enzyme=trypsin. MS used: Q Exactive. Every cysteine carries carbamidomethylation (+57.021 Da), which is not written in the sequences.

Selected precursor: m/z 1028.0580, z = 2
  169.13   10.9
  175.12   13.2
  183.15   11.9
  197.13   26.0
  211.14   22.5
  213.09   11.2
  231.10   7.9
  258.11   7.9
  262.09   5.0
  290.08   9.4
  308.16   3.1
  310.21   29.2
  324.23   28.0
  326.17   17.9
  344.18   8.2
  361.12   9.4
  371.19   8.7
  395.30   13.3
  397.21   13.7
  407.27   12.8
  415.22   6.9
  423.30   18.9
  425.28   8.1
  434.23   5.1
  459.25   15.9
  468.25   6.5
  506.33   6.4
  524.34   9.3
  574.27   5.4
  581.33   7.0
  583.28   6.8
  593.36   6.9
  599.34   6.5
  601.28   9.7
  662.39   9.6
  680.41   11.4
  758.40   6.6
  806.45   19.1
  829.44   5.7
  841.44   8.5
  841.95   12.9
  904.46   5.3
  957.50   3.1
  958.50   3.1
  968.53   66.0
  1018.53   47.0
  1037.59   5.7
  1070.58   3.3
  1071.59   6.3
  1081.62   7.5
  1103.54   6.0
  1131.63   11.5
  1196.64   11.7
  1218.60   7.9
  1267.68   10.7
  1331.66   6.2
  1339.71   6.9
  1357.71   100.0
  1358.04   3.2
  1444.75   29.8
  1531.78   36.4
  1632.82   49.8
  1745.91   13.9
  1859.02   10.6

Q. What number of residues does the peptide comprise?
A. Peptide length = 19 residues.

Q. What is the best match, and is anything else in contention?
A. {"VPLLTSSPELPDYAVQVAR": "99%"}

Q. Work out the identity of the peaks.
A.
* 169.13 = a2
* 175.12 = y1
* 183.15 = internal PL-CO
* 197.13 = b2
* 211.14 = internal PL
* 213.09 = internal PD
* 310.21 = b3
* 324.23 = internal PLL
* 326.17 = internal LPD
* 395.30 = a4
* 423.30 = b4
* 425.28 = internal PLLT
* 506.33 = b5-H2O
* 524.34 = b5
* 593.36 = b6-H2O
* 599.34 = internal PLLTSS
* 806.45 = y7
* 904.46 = y8-NH3
* 1018.53 = y9
* 1037.59 = b10
* 1131.63 = y10
* 1357.71 = y12
* 1444.75 = y13
* 1531.78 = y14
* 1632.82 = y15
* 1745.91 = y16

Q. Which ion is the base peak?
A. m/z: 1357.71 | Ion: y12 | Description: the last 12 residues (PELPDYAVQVAR), charge 1+

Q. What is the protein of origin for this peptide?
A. Serine/threonine protein kinase (MXAN_1297, Q1DCR9), residues 243 to 261.